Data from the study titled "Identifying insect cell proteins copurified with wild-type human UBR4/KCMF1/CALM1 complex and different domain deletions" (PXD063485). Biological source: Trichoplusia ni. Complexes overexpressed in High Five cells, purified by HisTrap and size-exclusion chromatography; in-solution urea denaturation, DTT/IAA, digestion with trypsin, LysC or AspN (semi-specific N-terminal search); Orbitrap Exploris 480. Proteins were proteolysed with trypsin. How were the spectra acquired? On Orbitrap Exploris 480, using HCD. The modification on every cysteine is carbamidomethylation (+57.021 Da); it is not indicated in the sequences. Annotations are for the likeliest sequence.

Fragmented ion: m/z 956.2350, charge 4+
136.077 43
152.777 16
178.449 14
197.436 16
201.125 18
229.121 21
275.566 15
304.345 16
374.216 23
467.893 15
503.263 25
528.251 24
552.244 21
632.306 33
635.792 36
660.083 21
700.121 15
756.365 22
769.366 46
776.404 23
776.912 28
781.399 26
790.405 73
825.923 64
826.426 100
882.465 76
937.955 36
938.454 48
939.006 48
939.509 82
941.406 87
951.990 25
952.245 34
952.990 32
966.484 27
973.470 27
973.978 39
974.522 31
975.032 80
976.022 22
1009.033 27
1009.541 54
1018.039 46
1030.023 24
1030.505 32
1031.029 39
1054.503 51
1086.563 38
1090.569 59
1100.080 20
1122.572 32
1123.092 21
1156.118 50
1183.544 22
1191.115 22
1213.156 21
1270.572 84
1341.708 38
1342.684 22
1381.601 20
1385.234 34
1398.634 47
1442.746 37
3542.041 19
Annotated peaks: 136.08: immonium Y | 201.13: a2 | 229.12: b2 | 374.22: y4 | 503.26: y5 | 632.31: y6 | 635.79: y12²⁺ | 756.37: y14²⁺ | 769.37: y7 | 781.40: b14-H2O²⁺ | 790.41: b14²⁺ | 825.92: b15²⁺ | 826.43: b15²⁺ iso1 | 882.47: b16²⁺ | 937.96: y17²⁺ | 938.45: y17²⁺ iso1 | 939.01: b17²⁺ | 939.51: b17²⁺ iso1 | 941.41: y9 | 951.99: parent-NH3⁴⁺ | 952.25: parent-NH3⁴⁺ iso1 | 973.47: y18²⁺ | 973.98: y18²⁺ iso1 | 974.52: b18²⁺ | 1009.03: b19-H2O²⁺ | 1009.54: b19-NH3²⁺ | 1018.04: b19²⁺ | 1030.02: y19²⁺ | 1054.50: y10 | 1086.56: y20²⁺ | 1090.57: b20-H2O²⁺ | 1156.12: b21²⁺ | 1183.54: y11 | 1270.57: y12 | 1341.71: b12 | 1381.60: y13-NH3 | 1398.63: y13 | 1442.75: b13
Matches:
1. DLLEGRLPCSTVTHALLASYLLQSELGDHEEGAAR [high]
Mods: only the fixed ones
Monoisotopic mass: 3820.9054 Da
Error: +1.4 ppm
Share of listed intensity explained: 72%
Cleavages seen: 19 of 34
From protein: Protein 4.1 homolog isoform X1 (LOC113494423, A0A7E5VJS5)
Residues: 133-167
Measured neutral mass: 3820.911 Da
Order taken from the database: D1-L2, L3-V12, Y20-L21, G27-D28, G32-R35